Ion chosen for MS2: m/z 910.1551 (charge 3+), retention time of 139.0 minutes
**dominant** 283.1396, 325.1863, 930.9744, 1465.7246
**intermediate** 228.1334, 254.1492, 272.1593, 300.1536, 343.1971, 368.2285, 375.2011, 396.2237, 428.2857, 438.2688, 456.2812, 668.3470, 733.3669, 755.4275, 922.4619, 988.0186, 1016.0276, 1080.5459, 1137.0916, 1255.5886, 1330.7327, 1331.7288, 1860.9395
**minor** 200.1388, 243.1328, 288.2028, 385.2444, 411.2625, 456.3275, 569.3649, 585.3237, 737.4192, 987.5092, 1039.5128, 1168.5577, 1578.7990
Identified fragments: 200.1388 is NL-CO internal, 228.1334 is NL internal, 243.1328 is LE internal, 254.1492 is b3-H2O, 272.1593 is b3, 283.1396 is PAN internal, 288.2028 is y2, 300.1536 is LEG internal, 325.1863 is b4-H2O, 343.1971 is b4, 396.2237 is IPAN internal, 411.2625 is LPLS internal, 428.2857 is a5, 438.2688 is b5-H2O, 456.2812 is b5, 569.3649 is b6, 668.3470 is y5, 733.3669 is y12++, 737.4192 is b8-H2O, 755.4275 is b8, 922.4619 is y16-NH3++, 930.9744 is y16++, 987.5092 is y17++, 988.0186 is y17++ 13C, 1016.0276 is y18++, 1039.5128 is y8, 1080.5459 is y19++, 1137.0916 is y20++, 1168.5577 is y9, 1255.5886 is y10, 1465.7246 is y12, 1578.7990 is y13, 1860.9395 is y16
Possible peptides:
1. GLTAILEGIPANLPLSEEEINHELR (high)
Elemental formula: C120H198N32O40 | Theoretical neutral mass: 2727.4443 Da | Precursor mass error: -0.3 ppm | Share of listed intensity explained: 89% | Cleavages seen: 14 of 24 | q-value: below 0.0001 | Taxon: Aquifex aeolicus | Observed mass: 2727.443 Da

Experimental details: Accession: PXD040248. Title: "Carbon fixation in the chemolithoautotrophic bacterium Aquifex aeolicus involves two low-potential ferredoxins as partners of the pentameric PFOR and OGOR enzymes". Species: Aquifex aeolicus. The peptides come from proteins digested with trypsin. Mass spectrometer: Q Exactive. Fragmentation method: HCD.